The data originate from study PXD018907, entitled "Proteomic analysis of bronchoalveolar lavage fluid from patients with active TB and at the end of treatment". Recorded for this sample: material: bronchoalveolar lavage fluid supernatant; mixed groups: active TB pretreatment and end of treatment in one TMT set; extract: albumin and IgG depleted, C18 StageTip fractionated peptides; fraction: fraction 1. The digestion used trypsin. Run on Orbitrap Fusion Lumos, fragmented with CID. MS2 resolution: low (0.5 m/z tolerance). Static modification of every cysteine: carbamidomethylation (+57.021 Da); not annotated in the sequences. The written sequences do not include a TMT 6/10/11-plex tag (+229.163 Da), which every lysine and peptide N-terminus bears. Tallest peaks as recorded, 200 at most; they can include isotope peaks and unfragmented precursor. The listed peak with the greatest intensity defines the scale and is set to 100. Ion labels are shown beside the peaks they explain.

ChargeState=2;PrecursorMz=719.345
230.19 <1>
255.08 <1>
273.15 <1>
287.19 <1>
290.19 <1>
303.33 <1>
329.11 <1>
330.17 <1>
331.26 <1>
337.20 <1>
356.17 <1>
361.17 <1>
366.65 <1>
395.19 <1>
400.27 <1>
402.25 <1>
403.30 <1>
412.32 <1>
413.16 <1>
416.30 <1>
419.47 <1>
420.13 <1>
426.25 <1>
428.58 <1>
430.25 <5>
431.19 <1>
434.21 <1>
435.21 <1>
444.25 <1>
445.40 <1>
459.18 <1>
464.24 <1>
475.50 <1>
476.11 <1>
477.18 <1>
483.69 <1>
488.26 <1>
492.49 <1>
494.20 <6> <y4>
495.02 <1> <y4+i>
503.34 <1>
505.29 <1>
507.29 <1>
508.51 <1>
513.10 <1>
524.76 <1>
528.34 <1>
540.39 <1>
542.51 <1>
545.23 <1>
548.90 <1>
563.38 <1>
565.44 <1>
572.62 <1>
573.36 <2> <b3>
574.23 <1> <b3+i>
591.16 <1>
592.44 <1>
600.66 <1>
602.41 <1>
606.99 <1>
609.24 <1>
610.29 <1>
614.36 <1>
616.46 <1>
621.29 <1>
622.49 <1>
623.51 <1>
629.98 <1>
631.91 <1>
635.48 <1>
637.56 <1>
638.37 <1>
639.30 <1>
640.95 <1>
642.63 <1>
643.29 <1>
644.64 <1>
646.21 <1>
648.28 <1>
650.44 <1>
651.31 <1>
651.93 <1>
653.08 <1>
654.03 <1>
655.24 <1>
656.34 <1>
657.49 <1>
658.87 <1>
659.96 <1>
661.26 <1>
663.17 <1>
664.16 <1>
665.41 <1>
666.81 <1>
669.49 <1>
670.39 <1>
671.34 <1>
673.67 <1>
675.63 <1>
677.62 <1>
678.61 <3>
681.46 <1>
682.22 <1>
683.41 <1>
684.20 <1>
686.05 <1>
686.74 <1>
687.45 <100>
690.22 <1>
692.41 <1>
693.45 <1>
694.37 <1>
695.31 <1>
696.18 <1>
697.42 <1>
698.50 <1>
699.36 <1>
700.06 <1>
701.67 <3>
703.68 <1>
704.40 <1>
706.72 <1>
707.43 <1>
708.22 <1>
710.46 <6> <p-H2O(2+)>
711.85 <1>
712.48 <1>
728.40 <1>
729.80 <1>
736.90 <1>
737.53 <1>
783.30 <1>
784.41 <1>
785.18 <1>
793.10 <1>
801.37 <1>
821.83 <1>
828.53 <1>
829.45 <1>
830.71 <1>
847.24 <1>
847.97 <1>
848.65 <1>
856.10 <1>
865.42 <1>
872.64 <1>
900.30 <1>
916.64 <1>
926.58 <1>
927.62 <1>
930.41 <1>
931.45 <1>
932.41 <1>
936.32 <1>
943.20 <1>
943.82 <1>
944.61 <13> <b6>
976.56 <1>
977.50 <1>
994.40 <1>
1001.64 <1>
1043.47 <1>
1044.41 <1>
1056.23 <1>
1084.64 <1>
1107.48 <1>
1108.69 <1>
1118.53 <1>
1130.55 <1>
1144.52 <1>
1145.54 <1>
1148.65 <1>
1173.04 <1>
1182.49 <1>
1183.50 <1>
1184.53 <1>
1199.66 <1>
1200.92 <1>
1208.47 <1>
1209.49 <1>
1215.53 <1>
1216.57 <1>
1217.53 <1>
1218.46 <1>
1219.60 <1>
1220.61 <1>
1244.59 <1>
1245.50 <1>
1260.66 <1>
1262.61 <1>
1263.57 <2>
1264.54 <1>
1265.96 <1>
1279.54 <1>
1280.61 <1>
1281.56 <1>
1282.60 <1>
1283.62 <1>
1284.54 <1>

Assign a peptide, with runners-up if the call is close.
  TLEQQDGM[Oxidation]DR, probability 99%